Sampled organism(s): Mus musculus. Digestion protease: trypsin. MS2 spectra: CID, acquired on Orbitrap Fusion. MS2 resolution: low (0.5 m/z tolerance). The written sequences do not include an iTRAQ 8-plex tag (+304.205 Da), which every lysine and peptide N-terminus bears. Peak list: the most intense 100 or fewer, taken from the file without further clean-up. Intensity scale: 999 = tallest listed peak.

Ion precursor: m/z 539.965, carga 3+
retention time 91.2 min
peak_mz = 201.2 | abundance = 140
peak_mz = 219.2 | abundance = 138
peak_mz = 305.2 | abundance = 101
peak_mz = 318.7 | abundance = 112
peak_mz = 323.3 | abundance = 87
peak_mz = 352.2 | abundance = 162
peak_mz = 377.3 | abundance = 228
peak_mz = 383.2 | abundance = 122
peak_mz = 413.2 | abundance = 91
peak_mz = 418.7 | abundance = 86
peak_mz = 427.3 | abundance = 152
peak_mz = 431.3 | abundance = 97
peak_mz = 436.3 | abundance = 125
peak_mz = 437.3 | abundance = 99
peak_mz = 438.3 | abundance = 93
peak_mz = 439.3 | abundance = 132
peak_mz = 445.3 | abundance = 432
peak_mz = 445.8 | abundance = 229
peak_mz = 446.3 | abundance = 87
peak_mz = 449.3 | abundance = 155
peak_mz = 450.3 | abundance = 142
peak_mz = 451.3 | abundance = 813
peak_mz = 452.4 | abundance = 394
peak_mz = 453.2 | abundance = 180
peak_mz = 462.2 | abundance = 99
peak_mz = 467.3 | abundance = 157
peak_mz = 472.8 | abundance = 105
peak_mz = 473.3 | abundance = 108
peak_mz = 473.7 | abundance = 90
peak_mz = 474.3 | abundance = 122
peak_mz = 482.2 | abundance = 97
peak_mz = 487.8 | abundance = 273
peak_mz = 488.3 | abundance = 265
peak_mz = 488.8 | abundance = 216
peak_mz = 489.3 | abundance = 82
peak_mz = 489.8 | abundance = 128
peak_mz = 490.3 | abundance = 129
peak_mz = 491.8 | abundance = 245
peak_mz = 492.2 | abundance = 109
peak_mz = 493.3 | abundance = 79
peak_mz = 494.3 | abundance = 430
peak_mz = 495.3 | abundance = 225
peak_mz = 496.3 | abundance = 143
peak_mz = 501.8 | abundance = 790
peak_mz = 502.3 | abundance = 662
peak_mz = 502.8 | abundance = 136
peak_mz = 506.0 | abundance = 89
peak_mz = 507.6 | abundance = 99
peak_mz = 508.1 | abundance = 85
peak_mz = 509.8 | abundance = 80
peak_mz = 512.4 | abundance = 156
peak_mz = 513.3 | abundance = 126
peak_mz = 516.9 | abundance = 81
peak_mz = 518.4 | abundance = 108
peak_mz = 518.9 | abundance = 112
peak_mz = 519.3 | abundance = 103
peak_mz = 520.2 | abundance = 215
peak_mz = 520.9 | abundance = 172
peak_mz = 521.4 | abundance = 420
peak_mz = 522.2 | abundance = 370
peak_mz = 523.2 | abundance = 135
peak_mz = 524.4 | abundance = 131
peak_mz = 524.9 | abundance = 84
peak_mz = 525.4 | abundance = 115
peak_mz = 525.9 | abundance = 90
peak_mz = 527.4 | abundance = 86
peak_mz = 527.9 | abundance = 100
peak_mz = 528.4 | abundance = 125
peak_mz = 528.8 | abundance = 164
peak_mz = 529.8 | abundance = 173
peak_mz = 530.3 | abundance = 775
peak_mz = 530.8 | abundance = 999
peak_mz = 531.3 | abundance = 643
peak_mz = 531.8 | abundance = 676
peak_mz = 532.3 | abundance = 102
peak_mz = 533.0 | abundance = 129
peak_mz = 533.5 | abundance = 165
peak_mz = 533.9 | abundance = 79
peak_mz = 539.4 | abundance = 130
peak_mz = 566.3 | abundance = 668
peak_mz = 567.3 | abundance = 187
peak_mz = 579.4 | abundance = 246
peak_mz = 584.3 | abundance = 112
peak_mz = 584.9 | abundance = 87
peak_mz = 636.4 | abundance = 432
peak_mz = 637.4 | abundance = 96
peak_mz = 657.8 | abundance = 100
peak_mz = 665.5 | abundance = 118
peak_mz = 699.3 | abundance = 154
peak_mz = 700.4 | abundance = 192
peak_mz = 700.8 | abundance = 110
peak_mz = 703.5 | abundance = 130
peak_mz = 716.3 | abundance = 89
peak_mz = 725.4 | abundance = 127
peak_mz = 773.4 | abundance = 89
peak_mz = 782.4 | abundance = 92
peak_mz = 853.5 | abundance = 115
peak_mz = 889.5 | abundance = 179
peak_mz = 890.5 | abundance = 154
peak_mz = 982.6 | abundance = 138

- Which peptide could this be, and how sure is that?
  FSWGAEGQK
How sure: very high, 99%

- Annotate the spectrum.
  451.3 y1, 636.4 y3, 521.4 b2-18, 579.4 y2, 491.8 b6^2, 427.3 b5^2, 982.6 b6, 725.4 b3, 853.5 b5, 584.3 b8^2 or y8^2, 637.4 y3 13C, 782.4 b4

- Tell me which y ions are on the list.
  y1, y2 and y3.